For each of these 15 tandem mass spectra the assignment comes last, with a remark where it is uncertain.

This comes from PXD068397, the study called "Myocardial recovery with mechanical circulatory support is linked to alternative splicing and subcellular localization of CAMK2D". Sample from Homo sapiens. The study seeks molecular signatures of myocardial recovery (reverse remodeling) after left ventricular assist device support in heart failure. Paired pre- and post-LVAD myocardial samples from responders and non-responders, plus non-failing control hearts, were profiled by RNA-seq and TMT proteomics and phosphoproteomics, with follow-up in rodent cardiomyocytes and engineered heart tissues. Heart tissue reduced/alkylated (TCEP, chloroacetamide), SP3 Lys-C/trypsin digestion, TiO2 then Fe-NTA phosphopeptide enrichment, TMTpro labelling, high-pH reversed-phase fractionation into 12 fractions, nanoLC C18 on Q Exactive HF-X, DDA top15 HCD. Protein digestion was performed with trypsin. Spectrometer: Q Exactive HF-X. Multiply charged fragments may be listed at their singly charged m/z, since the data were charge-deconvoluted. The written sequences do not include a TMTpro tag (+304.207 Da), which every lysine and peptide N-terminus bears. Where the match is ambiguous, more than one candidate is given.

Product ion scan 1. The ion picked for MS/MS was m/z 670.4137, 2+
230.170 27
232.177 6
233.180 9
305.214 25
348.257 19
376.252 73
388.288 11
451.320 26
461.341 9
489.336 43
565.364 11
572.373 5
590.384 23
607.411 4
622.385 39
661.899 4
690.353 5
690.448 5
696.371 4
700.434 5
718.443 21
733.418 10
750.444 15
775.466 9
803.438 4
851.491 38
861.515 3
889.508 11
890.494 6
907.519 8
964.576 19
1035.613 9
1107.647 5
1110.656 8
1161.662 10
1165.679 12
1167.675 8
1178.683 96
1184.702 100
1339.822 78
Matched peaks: 451.320 -> y1 +K | 565.364 -> y2 +N | 622.385 -> y3 +G | 750.444 -> y4 +Q | 851.491 -> y5 +T | 964.576 -> y6 +I | 376.252 -> b1 +A | 489.336 -> b2 +I | 590.384 -> b3 +T | 718.443 -> b4 +Q | 775.466 -> b5 +G | 889.508 -> b6 +N | 733.418 -> y4-NH3 | 572.373 -> b3-H2O | 700.434 -> b4-H2O | 348.257 -> a1 | 461.341 -> a2 | 690.448 -> a4 | 861.515 -> a6 | 661.899 -> parent-NH3^2+ | 1339.822 -> parent | 305.214 -> tag ion
What it could be:
- AITQGNK [95%]
Monoisotopic mass: 1338.8116 Da
Error: +0.9 ppm
Share of listed intensity explained: 60%
Species: Homo sapiens

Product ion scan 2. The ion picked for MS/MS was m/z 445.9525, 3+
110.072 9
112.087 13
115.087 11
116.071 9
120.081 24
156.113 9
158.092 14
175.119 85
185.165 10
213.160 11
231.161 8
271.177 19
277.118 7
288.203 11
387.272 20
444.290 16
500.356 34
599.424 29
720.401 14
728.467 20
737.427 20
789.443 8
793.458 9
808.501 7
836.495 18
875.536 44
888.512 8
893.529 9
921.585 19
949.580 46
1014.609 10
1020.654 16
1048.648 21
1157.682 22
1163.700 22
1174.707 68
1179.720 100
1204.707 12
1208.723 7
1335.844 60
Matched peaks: 175.119 -> y1 +R | 288.203 -> y2 +I | 387.272 -> y3 +V | 500.356 -> y4 +L | 599.424 -> y5 +V | 728.467 -> y6 +E | 875.536 -> y7 +F | 231.161 -> b1^2+ +R | 737.427 -> b3 +FE | 836.495 -> b4 +V | 949.580 -> b5 +L | 1048.648 -> b6 +V | 158.092 -> y1-NH3 | 271.177 -> y2-NH3 | 720.401 -> b3-NH3 | 808.501 -> a4 | 921.585 -> a5 | 1020.654 -> a6 | 1335.844 -> parent | 185.165 -> internal VL-CO | 213.160 -> internal VL | 277.118 -> internal FE | 112.087 -> imm R-NH3 | 120.081 -> imm F
What it could be:
- RFEVLVIR [99%]
Monoisotopic mass: 1334.8359 Da
Error: -0.2 ppm
Share of listed intensity explained: 63%
Species: Homo sapiens

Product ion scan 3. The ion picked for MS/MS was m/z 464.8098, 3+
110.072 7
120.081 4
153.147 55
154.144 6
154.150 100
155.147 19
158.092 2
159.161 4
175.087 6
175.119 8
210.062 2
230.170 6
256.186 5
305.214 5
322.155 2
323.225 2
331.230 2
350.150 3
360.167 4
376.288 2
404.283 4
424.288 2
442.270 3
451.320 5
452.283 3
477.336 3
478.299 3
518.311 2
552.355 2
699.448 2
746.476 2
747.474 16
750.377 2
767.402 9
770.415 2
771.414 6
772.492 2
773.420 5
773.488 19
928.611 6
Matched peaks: -
What it could be: unassigned

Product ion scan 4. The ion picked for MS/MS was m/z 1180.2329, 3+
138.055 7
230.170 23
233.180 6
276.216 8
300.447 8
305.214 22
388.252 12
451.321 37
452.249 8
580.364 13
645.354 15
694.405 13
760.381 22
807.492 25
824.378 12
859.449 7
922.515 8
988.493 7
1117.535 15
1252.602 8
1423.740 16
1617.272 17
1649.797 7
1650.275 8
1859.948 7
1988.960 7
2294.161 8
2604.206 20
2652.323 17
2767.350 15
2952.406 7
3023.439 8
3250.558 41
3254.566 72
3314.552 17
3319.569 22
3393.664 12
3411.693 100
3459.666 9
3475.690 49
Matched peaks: 451.321 -> y1 +K | 580.364 -> y2 +E | 694.405 -> y3 +N | 807.492 -> y4 +L | 922.515 -> y5 +D | 1423.740 -> y9 | 452.249 -> b1 +M[+15.9949] | 824.378 -> b5 | 2294.161 -> y16-CH4SO | 2952.406 -> y22-CH4SO | 3023.439 -> y23-CH4SO | 645.354 -> b4-CH4SO | 760.381 -> b5-CH4SO | 859.449 -> b6-CH4SO | 988.493 -> b7-CH4SO | 1117.535 -> b8-CH4SO | 305.214 -> tag ion
What it could be:
- M[+15.9949]AADDVEEYM[+15.9949]IERPEPEFQDLNEK [90%]
Monoisotopic mass: 3537.6777 Da
Error: -0.2 ppm
Share of listed intensity explained: 33%
Species: Homo sapiens

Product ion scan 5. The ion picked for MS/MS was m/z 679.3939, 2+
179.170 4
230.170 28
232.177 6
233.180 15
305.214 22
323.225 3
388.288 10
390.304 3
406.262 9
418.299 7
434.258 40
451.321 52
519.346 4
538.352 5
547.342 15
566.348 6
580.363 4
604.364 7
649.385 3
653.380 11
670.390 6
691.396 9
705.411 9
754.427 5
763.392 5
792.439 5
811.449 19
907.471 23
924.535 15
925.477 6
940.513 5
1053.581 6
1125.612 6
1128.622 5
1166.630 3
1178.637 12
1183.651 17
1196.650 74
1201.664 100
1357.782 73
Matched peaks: 451.321 -> y1 +K | 566.348 -> y2 +D | 653.380 -> y3 +S | 754.427 -> y4 +T | 811.449 -> y5 +G | 924.535 -> y6 +I | 434.258 -> b1 +E | 547.342 -> b2 +I | 604.364 -> b3 +G | 705.411 -> b4 +T | 792.439 -> b5 +S | 907.471 -> b6 +D | 406.262 -> a1 | 519.346 -> a2 | 670.390 -> parent-H2O^2+ | 1357.782 -> parent | 305.214 -> tag ion
What it could be:
- EIGTSDK [95%]
Monoisotopic mass: 1356.7746 Da
Error: -1.0 ppm
Share of listed intensity explained: 49%
Species: Homo sapiens

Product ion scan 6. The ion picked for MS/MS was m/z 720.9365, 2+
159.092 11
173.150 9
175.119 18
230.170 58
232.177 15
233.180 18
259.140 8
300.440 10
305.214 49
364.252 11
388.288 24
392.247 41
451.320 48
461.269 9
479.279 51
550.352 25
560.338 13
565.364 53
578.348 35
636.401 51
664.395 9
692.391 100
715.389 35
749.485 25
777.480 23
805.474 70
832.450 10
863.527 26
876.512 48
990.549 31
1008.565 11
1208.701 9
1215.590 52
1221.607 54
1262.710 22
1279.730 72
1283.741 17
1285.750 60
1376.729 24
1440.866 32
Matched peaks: -
What it could be: unassigned

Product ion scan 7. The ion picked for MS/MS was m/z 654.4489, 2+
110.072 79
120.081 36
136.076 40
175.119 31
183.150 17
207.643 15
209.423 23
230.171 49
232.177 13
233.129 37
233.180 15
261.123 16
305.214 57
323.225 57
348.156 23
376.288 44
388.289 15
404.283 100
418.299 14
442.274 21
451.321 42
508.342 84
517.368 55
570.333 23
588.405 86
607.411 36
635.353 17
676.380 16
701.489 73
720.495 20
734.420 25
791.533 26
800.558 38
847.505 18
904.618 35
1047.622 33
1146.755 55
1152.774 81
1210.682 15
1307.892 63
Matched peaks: 451.321 -> y1 +K | 508.342 -> y2 +G | 607.411 -> y3 +V | 720.495 -> y4 +L | 791.533 -> y5 +A | 904.618 -> y6 +I | 404.283 -> b1 +V | 517.368 -> b2 +I | 588.405 -> b3 +A | 701.489 -> b4 +L | 800.558 -> b5 +V | 376.288 -> a1 | 1307.892 -> parent | 305.214 -> tag ion
What it could be:
- VIALVGK [55%]
- VIAVLGK [10%]
Two adjacent residues could be the other way round.

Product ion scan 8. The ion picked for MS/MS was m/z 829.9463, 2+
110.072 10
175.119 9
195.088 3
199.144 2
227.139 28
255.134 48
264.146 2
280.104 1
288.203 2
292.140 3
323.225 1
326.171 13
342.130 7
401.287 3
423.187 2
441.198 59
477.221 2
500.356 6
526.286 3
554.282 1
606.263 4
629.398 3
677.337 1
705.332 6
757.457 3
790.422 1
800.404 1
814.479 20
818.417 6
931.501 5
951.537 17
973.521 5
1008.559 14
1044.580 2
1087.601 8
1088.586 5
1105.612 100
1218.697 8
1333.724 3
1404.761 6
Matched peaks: -
What it could be: unknown

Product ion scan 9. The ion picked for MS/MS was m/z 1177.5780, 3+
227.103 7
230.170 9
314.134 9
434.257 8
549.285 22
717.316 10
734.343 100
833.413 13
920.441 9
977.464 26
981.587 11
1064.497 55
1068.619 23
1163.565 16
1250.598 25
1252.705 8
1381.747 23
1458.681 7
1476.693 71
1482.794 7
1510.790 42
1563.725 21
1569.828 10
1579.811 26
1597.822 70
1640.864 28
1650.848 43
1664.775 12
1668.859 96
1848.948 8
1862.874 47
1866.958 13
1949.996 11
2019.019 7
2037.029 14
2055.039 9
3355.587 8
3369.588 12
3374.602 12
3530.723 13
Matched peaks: 734.343 -> y8 | 833.413 -> y9 +V | 920.441 -> y10 +S | 977.464 -> y11 +G | 1064.497 -> y12 +S | 1163.565 -> y13 +V | 1250.598 -> y14 +S | 1476.693 -> y16 +PE | 1563.725 -> y17 +S | 1664.775 -> y18 +T | 1862.874 -> y20 +PT | 434.257 -> b1 +E | 549.285 -> b2 +D | 981.587 -> b3 +K | 1068.619 -> b4 +S | 1252.705 -> b6 +PS | 1381.747 -> b7 +E | 1510.790 -> b8 +E | 1597.822 -> b9 +S | 1668.859 -> b10 +A | 1866.958 -> b12 +PT | 2055.039 -> b14 +TS | 717.316 -> y8-NH3 | 1458.681 -> y16-H2O | 1579.811 -> b9-H2O | 1650.848 -> b10-H2O | 1848.948 -> b12-H2O | 1949.996 -> b13-H2O | 2037.029 -> b14-H2O | 1482.794 -> a8 | 1569.828 -> a9 | 1640.864 -> a10 | 3530.723 -> parent | 227.103 -> internal PE | 314.134 -> internal PSE
What it could be:
- EDKSPSEESAPTTSPESVSGSVPSSGSSGR [99%]
Monoisotopic mass: 3529.7153 Da
Error: -0.9 ppm
Share of listed intensity explained: 95%
Species: Homo sapiens

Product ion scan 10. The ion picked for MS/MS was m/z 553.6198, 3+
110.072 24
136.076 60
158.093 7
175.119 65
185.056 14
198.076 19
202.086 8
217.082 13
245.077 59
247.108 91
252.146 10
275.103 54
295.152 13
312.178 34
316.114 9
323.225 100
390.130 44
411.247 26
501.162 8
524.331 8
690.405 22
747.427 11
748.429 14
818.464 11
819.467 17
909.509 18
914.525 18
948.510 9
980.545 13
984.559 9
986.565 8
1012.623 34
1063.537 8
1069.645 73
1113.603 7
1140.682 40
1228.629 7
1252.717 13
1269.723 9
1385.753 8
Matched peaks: -
What it could be: unidentified

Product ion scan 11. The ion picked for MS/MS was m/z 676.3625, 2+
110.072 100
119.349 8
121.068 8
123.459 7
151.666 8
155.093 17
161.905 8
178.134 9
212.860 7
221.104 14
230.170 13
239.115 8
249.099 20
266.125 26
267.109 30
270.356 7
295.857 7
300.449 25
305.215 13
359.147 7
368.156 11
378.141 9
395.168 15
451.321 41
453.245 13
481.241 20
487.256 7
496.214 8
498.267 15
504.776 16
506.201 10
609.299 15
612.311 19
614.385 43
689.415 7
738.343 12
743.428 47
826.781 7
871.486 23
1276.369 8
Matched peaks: -
What it could be: none found

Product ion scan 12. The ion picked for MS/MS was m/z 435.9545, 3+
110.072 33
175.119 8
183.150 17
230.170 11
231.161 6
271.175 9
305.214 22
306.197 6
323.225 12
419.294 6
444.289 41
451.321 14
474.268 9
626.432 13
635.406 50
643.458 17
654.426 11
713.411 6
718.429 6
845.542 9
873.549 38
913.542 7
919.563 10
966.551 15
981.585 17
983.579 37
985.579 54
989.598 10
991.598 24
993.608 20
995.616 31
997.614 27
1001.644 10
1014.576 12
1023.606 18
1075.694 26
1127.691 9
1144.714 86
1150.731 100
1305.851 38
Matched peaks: -
What it could be: no peptide assigned

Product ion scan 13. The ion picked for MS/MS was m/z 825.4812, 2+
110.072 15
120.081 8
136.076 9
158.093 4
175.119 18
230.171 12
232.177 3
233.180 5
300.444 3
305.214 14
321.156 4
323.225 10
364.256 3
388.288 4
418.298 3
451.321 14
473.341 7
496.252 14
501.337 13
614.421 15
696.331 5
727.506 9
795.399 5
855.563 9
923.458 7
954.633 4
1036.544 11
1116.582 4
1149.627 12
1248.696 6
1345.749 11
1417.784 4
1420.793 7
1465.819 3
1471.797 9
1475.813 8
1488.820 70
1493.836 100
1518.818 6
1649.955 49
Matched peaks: -
What it could be: unidentified

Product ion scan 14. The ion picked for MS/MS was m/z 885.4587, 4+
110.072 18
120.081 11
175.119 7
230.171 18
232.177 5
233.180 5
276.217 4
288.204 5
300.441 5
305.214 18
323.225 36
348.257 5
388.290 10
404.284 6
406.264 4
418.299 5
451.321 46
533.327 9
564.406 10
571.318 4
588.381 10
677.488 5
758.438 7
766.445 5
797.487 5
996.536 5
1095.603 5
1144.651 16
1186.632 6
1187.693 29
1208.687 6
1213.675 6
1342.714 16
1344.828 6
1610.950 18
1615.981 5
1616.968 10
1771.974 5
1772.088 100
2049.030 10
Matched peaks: 451.321 -> y1 +K | 588.381 -> y2 +H | 404.284 -> b1 +V | 533.327 -> b2 +E | 758.438 -> b4 +PQ | 1186.632 -> b8 | 110.072 -> imm H | 305.214 -> tag ion
What it could be:
- VEPQLAEDQPVHGDLDLVMNLM[+15.9949]DAHK [35%]
- VEPQLAEDQPVHGDLDLVM[+15.9949]NLMDAHK [20%]
The doubt is over which residue is modified.

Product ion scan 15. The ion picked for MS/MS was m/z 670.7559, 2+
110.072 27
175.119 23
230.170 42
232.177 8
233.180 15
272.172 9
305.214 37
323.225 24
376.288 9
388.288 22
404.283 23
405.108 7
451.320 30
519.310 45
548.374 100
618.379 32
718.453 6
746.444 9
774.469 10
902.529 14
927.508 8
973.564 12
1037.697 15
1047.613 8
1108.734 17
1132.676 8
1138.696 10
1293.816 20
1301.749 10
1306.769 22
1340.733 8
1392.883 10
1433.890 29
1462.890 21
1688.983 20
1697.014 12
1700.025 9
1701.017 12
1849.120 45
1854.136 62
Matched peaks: -
What it could be: unknown